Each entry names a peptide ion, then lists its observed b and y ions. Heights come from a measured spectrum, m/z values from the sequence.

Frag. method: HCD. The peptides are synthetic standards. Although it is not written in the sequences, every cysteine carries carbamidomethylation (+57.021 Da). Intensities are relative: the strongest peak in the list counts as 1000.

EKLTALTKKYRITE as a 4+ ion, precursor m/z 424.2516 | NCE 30
519.801 [1000] = y8++
148.060 [650] = y1+
576.343 [610] = y9++
611.861 [510] = y10++
809.452 [460] = y6+
469.277 [390] = y7++
681.357 [380] = y5+
662.385 [270] = y11++
408.243 [160] = y10+++
405.229 [130] = y6++
516.315 [120] = b13+++
543.314 [110] = b5+
258.145 [90] = b2+
384.564 [90] = y9+++
937.547 [90] = y7+
341.182 [80] = y5++
371.229 [80] = b3+
518.293 [80] = y4+
249.108 [40] = y2+

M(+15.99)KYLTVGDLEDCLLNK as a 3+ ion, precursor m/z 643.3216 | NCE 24
891.424 [1000] = y7+
762.381 [840] = y6+
924.450 [590] = b8+
462.728 [550] = b8++
261.156 [440] = y2+
752.401 [270] = b6+
647.354 [240] = y5+
653.333 [240] = b5+
1176.557 [240] = y10+
374.240 [210] = y3+
502.758 [200] = y8++
519.270 [200] = b9++
583.792 [190] = b10++
147.113 [140] = y1+
552.285 [140] = b4+
1004.508 [140] = y8+
487.324 [100] = y4+
1037.534 [100] = b9+
809.423 [90] = b7+
1119.535 [90] = y9+
588.782 [80] = y10++
641.305 [80] = b11++
777.863 [80] = b13++
276.138 [70] = b2+
638.316 [70] = y11++
446.216 [60] = y7++
721.321 [50] = b12++
834.405 [50] = b14++
439.201 [40] = b3+
376.704 [30] = b6++
381.694 [30] = y6++
405.215 [30] = b7++
560.271 [30] = y9++
688.840 [30] = y12++
745.382 [30] = y13++
324.181 [20] = y5++
1166.576 [20] = b10+
327.170 [10] = b5++
1275.625 [10] = y11+
1281.603 [10] = b11+

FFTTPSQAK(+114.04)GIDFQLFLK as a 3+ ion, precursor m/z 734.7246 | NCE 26
853.467 [1000] = y14++
954.515 [660] = y16++
295.144 [310] = b2+
903.991 [260] = y15++
1080.609 [190] = y9+
910.503 [180] = y7+
1028.049 [90] = y17++
396.192 [80] = b3+
1028.531 [80] = b17++
795.476 [70] = y6+
661.877 [60] = y10++
260.197 [40] = y2+
407.265 [40] = y3+
147.113 [30] = y1+
497.239 [30] = b4+
520.349 [30] = y4+
648.408 [30] = y5+
697.396 [30] = y11++
804.941 [30] = y13++
1023.587 [30] = y8+
1322.747 [30] = y10+
761.425 [20] = y12++
880.420 [20] = b8+
1393.784 [20] = y11+
512.297 [10] = y8++
898.454 [10] = b15++

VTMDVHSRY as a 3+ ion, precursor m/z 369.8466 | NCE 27
504.732 [1000] = y8++
776.369 [950] = y6+
562.273 [910] = y4+
454.208 [900] = y7++
425.214 [700] = y3+
281.640 [690] = y4++
331.174 [680] = y5++
388.688 [600] = y6++
661.342 [370] = y5+
201.123 [180] = b2+
338.182 [80] = y2+
907.409 [60] = y7+
447.191 [40] = b4+
182.081 [20] = y1+

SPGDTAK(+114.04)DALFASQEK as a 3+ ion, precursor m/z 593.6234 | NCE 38
709.352 [1000] = y6+
562.283 [790] = y5+
491.246 [570] = y4+
822.436 [290] = y7+
147.113 [230] = y1+
185.092 [220] = b2+
276.155 [180] = y2+
1008.500 [180] = y9+
357.140 [140] = b4+
529.225 [120] = b6+
771.363 [120] = b7+
886.390 [120] = b8+
893.473 [120] = y8+
404.214 [110] = y3+
957.427 [100] = b9+
242.114 [80] = b3+
458.188 [60] = b5+

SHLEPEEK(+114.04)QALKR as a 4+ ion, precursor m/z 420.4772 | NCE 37
225.098 [1000] = b2+
338.182 [760] = b3+
467.225 [560] = b4+
487.335 [560] = y4+
615.394 [490] = y5+
175.119 [440] = y1+
303.214 [280] = y2+
416.298 [280] = y3+
429.269 [90] = y6++
493.791 [40] = y7++
244.171 [30] = y4++
564.278 [30] = b5+
606.838 [30] = y9++
857.532 [30] = y6+
558.312 [20] = y8++
693.320 [20] = b6+
986.574 [20] = y7+
1115.617 [20] = y8+
404.895 [10] = y9+++